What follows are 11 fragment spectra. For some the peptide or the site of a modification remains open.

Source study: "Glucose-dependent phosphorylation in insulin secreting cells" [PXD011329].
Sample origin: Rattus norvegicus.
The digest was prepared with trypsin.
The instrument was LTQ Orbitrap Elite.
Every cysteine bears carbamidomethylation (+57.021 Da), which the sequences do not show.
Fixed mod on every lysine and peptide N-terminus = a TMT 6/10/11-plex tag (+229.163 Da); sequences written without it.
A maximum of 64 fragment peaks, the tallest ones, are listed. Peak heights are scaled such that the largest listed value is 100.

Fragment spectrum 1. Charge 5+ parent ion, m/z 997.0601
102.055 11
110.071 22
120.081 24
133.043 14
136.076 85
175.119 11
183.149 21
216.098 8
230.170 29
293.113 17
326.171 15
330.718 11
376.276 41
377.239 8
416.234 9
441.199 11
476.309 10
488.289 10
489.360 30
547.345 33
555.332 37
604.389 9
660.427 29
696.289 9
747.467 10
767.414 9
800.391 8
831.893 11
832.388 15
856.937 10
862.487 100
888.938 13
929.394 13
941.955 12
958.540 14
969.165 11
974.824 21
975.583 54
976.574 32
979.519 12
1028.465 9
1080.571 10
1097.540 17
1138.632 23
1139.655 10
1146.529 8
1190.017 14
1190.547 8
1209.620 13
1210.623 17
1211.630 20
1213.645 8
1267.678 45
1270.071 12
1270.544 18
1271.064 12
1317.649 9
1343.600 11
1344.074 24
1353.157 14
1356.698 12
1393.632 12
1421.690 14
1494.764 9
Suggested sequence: unidentified
Observed mass: 4980.264 Da

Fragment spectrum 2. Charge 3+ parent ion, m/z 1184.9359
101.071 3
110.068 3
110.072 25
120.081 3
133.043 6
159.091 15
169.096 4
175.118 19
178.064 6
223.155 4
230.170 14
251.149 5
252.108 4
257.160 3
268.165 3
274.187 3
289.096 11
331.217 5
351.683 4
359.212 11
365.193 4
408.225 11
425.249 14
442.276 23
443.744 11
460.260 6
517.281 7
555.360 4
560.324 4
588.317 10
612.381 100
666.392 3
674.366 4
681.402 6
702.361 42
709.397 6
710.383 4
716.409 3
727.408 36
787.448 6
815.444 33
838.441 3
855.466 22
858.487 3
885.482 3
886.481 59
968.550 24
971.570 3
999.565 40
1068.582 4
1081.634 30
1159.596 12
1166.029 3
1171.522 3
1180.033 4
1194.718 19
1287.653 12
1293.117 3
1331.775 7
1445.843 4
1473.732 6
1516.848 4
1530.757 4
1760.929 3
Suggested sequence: unidentified
Observed mass: 3551.786 Da

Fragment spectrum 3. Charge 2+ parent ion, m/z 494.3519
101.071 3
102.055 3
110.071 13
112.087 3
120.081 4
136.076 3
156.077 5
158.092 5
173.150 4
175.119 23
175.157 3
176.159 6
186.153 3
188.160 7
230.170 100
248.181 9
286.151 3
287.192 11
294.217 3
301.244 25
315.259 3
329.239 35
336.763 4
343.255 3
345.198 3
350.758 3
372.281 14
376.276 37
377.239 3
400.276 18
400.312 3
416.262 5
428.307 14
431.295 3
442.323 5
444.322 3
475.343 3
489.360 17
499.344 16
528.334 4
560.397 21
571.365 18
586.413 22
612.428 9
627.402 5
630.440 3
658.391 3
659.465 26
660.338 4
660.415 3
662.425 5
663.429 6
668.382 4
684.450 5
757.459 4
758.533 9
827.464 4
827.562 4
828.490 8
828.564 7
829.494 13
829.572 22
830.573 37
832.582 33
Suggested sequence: no peptide assigned
Observed mass: 986.689 Da

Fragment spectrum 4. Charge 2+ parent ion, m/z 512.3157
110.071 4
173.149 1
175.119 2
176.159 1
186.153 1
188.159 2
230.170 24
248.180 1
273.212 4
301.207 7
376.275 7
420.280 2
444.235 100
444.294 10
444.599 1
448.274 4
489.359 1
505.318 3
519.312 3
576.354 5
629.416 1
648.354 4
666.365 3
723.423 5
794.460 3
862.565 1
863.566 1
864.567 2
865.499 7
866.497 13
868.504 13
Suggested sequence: none found
Observed mass: 1022.617 Da

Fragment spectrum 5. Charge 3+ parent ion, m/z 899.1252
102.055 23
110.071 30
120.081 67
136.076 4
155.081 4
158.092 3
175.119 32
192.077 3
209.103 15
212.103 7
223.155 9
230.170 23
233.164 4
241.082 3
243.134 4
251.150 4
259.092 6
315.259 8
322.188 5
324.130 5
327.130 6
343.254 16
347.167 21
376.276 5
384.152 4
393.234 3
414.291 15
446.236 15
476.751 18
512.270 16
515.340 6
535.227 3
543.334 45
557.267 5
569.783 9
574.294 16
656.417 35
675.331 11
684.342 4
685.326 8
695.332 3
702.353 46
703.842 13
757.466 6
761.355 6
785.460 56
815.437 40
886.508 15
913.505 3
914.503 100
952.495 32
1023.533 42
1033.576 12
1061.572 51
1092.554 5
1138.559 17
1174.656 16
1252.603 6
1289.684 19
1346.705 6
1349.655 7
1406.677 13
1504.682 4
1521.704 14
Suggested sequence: none found
Observed mass: 2694.354 Da

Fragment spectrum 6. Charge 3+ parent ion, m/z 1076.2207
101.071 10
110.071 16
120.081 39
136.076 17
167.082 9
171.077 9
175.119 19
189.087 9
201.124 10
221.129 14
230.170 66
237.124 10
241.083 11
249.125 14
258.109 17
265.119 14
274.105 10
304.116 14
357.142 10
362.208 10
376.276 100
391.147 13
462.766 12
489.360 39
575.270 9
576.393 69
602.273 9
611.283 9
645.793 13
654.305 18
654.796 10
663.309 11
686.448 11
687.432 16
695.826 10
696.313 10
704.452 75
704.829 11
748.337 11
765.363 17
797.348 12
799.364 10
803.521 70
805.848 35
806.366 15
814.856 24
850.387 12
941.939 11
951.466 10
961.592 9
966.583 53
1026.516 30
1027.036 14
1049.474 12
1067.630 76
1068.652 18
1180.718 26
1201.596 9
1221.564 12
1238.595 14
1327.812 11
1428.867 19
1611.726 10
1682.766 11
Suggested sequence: unidentified
Observed mass: 3225.640 Da

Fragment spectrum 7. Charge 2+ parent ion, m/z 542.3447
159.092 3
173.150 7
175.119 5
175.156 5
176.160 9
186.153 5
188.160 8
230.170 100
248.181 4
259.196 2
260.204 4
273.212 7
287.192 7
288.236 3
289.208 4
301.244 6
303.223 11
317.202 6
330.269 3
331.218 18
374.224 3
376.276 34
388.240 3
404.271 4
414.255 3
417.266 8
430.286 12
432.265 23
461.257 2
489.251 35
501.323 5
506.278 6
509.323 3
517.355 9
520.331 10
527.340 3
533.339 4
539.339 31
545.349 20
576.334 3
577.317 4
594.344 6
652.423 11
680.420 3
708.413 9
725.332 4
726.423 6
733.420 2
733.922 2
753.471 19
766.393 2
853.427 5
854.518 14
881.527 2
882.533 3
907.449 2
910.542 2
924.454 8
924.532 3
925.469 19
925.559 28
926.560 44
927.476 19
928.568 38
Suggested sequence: no reliable match
Observed mass: 1082.675 Da

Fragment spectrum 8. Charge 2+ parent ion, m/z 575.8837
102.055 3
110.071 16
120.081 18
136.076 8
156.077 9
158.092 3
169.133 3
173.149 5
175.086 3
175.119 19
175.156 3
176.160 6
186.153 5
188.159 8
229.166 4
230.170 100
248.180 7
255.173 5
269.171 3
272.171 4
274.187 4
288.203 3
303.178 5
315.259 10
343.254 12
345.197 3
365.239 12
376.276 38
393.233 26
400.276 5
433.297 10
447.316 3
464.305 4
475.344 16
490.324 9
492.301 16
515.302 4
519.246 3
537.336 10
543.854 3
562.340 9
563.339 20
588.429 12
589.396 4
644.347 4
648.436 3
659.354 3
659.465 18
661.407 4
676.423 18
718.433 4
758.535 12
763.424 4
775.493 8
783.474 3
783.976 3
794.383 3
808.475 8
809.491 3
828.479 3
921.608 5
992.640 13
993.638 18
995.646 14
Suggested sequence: unknown
Observed mass: 1149.753 Da

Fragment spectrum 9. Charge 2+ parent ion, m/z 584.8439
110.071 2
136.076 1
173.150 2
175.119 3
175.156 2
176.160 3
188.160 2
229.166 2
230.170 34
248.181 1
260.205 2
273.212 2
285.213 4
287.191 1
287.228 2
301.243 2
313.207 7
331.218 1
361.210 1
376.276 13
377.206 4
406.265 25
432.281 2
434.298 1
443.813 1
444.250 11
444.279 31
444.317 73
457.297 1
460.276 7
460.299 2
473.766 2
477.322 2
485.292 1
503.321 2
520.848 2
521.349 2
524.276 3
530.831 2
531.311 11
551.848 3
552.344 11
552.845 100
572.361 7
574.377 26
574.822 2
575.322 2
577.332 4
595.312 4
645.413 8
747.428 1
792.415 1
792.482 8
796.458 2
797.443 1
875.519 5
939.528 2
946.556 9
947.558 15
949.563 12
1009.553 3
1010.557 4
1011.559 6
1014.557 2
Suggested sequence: unidentified
Observed mass: 1167.673 Da

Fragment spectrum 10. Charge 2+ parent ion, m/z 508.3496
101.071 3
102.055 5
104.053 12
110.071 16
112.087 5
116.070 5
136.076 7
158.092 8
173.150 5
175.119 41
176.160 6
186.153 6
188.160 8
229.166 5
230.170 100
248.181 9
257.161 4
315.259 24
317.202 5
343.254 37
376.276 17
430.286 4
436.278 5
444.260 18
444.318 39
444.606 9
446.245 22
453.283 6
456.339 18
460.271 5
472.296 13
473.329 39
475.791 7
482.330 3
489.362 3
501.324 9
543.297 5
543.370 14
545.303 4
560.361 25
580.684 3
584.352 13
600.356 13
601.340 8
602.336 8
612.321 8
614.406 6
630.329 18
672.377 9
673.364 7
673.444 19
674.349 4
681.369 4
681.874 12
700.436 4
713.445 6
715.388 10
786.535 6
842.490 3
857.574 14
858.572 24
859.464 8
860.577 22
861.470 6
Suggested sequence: unidentified
Observed mass: 1014.685 Da

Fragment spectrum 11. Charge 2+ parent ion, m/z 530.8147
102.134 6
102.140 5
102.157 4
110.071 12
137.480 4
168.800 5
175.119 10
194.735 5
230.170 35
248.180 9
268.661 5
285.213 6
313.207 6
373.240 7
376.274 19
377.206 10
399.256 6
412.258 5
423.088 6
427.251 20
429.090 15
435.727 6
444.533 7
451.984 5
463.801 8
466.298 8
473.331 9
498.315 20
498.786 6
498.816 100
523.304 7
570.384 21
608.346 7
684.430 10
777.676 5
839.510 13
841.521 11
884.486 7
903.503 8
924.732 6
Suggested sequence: none found
Observed mass: 1059.615 Da